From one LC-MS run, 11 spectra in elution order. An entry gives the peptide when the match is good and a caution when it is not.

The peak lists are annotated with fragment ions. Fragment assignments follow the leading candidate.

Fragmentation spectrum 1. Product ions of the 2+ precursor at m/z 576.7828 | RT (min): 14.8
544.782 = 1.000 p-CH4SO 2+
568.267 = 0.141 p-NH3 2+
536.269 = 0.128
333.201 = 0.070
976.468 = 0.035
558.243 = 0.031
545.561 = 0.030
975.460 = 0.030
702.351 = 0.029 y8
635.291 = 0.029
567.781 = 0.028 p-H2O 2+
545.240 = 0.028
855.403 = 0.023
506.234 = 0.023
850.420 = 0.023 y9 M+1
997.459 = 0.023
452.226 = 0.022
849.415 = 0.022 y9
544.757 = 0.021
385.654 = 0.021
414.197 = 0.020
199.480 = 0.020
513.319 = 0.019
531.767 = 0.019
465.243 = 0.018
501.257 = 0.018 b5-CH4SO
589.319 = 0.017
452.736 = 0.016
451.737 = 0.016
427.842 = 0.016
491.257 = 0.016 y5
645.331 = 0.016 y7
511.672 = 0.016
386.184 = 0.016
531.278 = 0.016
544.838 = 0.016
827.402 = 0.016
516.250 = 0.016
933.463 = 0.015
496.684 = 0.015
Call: RM(ox)FGGPGTASR
Confidence: favoured
Lower-ranked matches: -
Observed mass: 1151.551 Da

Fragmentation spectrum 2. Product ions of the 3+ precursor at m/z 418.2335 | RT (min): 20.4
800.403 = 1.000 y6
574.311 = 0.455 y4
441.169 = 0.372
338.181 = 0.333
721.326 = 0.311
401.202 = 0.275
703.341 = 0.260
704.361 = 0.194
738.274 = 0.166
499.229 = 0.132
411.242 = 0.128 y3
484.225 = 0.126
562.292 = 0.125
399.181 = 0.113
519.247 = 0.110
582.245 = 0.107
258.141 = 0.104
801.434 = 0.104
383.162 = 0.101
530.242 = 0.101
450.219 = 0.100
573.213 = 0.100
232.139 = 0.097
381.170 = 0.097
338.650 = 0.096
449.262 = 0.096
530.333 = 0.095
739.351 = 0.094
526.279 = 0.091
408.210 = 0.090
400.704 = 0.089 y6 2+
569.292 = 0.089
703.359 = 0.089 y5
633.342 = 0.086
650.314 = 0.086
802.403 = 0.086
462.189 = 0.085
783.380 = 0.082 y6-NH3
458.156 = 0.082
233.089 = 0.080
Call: (cam)-GKPLPEYHVR
Confidence: outside chance
Lower-ranked matches: -
Observed mass: 1251.679 Da

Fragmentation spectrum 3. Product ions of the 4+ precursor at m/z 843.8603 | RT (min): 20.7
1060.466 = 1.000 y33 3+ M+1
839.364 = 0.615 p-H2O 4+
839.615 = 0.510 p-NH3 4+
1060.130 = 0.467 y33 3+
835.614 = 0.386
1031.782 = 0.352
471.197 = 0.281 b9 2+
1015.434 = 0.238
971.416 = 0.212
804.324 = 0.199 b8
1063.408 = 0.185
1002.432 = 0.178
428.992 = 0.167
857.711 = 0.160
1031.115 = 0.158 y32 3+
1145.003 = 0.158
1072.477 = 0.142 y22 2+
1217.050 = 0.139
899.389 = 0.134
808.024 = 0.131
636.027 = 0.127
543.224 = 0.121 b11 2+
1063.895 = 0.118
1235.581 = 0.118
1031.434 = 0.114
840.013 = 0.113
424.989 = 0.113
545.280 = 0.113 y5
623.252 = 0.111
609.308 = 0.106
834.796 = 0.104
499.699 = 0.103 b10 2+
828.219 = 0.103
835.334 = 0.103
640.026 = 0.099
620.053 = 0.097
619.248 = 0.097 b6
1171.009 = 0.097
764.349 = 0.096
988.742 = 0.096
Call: GHSSSYGQHGSGSGWSSSNGPHGSVSGQSSGFGHK
Confidence: probable
Lower-ranked matches: -
Monoisotopic mass: 3371.4325 Da | Protein match: Hornerin (HRNR, Q86YZ3) | Species: Homo sapiens | Observed mass: 3371.412 Da

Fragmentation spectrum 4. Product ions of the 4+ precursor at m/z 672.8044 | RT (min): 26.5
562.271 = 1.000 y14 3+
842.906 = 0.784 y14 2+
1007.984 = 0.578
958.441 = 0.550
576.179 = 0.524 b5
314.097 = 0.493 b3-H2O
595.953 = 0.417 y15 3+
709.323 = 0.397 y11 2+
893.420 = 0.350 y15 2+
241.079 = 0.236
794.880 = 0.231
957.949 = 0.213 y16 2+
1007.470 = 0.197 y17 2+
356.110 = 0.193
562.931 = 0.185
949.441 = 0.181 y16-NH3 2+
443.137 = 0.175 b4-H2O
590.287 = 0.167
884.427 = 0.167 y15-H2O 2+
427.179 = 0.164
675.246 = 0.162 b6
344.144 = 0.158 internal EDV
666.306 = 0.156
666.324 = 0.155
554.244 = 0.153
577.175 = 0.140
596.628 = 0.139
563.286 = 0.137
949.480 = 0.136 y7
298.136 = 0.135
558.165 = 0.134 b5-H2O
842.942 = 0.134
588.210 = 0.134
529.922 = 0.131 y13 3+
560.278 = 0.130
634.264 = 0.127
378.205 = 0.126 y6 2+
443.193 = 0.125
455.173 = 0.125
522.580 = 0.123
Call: DSEEDVVETPAVSHDEH(cam)THQEIK
Confidence: outside chance
Lower-ranked matches: DSEEDVVETPAVSHDEHTH(cam)QEIK - outside chance
Observed mass: 2687.188 Da

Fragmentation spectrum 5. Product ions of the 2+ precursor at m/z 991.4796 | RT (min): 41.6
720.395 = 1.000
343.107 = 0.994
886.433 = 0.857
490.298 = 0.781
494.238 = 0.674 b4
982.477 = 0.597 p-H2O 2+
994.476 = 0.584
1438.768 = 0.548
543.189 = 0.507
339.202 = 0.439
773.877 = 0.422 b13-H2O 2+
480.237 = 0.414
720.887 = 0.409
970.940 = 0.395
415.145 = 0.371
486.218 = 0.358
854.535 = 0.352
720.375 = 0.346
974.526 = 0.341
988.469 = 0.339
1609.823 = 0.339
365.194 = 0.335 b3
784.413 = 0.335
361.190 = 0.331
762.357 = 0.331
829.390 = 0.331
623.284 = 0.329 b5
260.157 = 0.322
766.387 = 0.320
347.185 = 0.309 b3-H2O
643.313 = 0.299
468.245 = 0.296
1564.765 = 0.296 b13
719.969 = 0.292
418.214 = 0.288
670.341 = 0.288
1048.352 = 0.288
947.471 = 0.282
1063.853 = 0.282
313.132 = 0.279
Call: HVQEEQIEVEETIEAAK
Confidence: outside chance
Lower-ranked matches: -
Observed mass: 1980.945 Da

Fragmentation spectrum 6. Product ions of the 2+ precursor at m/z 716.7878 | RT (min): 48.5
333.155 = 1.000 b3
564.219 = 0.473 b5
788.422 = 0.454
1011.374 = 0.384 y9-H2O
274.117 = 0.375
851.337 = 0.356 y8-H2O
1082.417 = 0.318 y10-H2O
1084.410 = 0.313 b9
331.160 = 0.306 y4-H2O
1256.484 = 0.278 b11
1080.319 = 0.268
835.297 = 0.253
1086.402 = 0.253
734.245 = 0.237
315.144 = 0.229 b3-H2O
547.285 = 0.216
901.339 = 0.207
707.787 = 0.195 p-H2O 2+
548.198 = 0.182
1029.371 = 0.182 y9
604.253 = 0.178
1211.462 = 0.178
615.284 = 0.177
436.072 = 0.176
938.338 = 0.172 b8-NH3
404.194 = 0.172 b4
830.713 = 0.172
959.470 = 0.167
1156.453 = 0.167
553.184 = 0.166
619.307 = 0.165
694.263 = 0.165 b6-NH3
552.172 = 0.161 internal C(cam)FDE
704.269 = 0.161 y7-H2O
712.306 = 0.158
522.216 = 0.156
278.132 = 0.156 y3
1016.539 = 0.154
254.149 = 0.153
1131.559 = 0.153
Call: NAFAC(cam)FDEEATGT
Confidence: secure
Lower-ranked matches: -
Monoisotopic mass: 1431.5613 Da | Observed mass: 1431.561 Da

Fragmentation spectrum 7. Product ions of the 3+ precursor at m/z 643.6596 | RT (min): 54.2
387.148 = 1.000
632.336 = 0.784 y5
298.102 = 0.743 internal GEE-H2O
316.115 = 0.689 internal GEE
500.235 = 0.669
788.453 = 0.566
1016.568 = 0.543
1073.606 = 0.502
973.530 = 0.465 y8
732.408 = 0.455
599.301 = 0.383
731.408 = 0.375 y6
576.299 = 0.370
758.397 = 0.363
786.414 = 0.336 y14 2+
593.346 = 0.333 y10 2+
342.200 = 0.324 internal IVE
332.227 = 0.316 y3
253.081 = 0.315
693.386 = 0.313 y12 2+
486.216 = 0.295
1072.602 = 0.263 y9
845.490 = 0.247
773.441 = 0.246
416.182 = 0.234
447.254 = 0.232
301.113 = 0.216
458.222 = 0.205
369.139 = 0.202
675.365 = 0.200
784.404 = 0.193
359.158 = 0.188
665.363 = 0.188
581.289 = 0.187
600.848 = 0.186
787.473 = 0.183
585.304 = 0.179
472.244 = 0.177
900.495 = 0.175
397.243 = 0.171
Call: EEVGEEAIVELVE(cam)NGKK
Confidence: outside chance
Lower-ranked matches: EEVGEEAIVELVENGK(cam)K - outside chance
Observed mass: 1927.957 Da

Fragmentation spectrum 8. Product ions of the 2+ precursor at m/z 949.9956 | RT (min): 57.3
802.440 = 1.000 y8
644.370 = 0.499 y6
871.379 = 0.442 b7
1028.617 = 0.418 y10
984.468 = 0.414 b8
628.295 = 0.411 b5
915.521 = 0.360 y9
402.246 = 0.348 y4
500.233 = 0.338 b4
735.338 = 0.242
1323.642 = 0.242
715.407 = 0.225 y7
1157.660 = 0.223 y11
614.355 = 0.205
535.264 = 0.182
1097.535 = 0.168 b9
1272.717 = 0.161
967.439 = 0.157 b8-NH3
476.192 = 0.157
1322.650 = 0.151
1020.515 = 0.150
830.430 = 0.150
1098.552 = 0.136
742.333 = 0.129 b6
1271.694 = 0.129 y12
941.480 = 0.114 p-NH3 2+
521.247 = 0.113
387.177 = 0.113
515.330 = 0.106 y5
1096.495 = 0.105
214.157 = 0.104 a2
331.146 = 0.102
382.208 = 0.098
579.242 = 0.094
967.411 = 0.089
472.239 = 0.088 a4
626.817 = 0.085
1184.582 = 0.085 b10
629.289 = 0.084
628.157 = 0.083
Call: (cam)-ALEEQNELLSAELGGLR
Confidence: favoured
Lower-ranked matches: -
Observed mass: 1897.977 Da

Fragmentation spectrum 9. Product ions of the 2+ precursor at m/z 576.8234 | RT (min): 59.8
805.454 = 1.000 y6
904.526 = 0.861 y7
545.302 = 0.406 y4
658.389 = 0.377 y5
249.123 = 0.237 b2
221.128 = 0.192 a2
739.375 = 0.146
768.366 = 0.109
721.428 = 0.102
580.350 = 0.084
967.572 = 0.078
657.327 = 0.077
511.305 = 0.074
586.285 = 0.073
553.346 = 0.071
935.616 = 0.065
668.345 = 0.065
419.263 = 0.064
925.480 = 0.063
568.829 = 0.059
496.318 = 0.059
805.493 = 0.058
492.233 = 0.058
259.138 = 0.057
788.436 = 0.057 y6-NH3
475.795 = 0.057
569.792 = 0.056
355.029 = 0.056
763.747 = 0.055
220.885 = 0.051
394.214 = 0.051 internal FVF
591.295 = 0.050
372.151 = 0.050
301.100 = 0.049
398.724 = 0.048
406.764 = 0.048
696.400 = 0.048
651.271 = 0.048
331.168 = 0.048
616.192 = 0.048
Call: TFVFLEQLR
Confidence: secure
Lower-ranked matches: -
Monoisotopic mass: 1151.6339 Da | Protein match: Mitochondrial dicarboxylate carrier (SLC25A10, Q9UBX3) | Species: Homo sapiens | Observed mass: 1151.632 Da

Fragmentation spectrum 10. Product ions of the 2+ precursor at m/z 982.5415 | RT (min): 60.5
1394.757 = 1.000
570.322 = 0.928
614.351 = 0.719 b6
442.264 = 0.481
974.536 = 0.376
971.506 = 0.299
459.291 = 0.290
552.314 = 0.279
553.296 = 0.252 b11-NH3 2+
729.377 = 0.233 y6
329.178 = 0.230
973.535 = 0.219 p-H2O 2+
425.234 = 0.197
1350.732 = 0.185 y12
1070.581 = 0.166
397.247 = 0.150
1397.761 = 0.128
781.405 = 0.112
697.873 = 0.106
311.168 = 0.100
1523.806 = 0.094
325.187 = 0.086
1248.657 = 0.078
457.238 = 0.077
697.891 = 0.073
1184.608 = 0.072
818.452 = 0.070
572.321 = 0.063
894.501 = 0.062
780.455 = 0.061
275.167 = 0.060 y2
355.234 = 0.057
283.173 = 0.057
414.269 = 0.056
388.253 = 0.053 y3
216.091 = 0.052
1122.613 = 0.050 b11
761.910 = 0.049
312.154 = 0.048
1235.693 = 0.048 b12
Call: DVLAKSEPKPGLPEDLQK
Confidence: outside chance
Lower-ranked matches: -
Observed mass: 1963.068 Da

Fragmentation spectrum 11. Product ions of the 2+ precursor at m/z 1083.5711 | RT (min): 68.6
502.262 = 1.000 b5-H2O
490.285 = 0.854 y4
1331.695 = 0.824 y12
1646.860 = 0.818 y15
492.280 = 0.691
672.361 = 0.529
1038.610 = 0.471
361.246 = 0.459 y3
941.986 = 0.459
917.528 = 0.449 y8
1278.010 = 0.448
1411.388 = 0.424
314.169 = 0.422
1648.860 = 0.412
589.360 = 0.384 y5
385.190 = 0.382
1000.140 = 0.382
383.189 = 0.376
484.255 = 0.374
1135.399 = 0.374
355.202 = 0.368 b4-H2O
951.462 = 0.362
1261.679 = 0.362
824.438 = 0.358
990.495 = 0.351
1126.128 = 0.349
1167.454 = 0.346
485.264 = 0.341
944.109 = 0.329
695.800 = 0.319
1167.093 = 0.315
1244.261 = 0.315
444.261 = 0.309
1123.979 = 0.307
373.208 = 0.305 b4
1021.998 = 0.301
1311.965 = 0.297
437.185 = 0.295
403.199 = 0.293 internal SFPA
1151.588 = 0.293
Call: SVVSFPAFAVEDSQLVELTK
Confidence: probable
Lower-ranked matches: -
Monoisotopic mass: 2165.1256 Da | Protein match: Phosphorylase b kinase regulatory subunit alpha, skeletal muscle isoform (PHKA1, P46020) | Species: Homo sapiens | Observed mass: 2165.128 Da

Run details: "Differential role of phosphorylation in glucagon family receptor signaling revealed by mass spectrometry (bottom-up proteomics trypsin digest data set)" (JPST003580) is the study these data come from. Species: Homo sapiens. FreeStyle 293-F lysates; anti-FLAG (or streptavidin) enrichment on AssayMap Bravo; reduction, alkylation, trypsin/Lys-C digest; nanoElute C18 80 min gradient on timsTOF Pro, DDA-PASEF and DIA-PASEF; Mascot search and Skyline quantification. Conditions of this sample: strain: FreeStyle 293-F; material: cells; treatment: glucagon (1-29); dose: 1 µM; time: 10 min. The sample was digested using trypsin.